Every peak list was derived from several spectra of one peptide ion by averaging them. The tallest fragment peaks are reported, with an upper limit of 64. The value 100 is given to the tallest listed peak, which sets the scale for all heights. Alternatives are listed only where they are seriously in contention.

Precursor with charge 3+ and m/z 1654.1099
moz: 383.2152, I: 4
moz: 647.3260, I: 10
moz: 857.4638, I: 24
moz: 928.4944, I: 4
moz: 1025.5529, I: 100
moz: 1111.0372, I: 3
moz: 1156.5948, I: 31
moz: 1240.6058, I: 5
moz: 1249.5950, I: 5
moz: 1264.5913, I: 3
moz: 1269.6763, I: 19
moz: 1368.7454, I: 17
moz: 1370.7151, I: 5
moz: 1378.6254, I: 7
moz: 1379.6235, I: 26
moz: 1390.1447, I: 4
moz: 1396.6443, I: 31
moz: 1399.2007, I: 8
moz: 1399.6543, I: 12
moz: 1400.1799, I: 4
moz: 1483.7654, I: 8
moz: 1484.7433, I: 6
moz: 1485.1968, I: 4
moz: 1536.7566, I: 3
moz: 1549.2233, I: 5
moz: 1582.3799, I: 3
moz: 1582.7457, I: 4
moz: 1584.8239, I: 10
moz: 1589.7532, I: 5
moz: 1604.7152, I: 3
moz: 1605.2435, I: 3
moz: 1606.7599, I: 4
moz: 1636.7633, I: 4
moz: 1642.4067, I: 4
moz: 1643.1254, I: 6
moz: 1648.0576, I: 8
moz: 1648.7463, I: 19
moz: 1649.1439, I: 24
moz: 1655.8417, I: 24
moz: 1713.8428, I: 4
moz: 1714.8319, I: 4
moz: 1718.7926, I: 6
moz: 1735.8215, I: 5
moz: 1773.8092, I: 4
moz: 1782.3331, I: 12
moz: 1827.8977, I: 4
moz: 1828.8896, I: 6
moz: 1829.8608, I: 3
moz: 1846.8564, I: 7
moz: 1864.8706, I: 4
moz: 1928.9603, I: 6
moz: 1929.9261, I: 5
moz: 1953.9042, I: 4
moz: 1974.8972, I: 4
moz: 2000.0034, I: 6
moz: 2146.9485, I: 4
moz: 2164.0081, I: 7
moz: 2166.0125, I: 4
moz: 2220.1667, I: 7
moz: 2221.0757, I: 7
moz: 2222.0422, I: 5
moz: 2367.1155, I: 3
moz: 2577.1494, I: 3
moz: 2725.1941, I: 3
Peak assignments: y3 (383.2152), y5 (647.3260), y7 (857.4638), y8 (928.4944), y9 (1025.5529), y10 (1156.5948), y11 (1269.6763), y12 (1368.7454), y13 (1483.7654), y14 (1584.8239), y15 (1713.8428), y16 (1828.8896), y17 (1929.9261), y20 (2221.0757), y20++ (1111.0372), y27++ (1485.1968), y29++ (1549.2233), y36++ (1953.9042), b13 (1396.6443), b16 (1735.8215), b21 (2164.0081), b12-NH3 (1264.5913), b13-H2O (1378.6254), b13-NH3 (1379.6235), b15-NH3 (1589.7532), b16-NH3 (1718.7926), b17-NH3 (1846.8564), b19-NH3 (1974.8972), b21-NH3 (2146.9485), b27-H2O++ (1390.1447), y15 iso1 (1714.8319)
Leading candidate: QSPDINQGVDRADPLEQGAGDQGLMFGYATN[Deamidated]ETDVLMPAPITYAHR
Probability correct: 90%
Molecular formula: C213H327N59O74S2
Theoretical neutral mass: 4959.3080 Da
Share of listed intensity explained: 63%
Taxon: Escherichia coli
Order taken from the database: Q1-D10, R11-D13, P14-E16, G18-A19, G20-D21, Q22-F26, G27-A29, P40-I41, T42-Y43, A44-R46

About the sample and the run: The biological material was derived from Escherichia coli. Peptides were fragmented with HCD.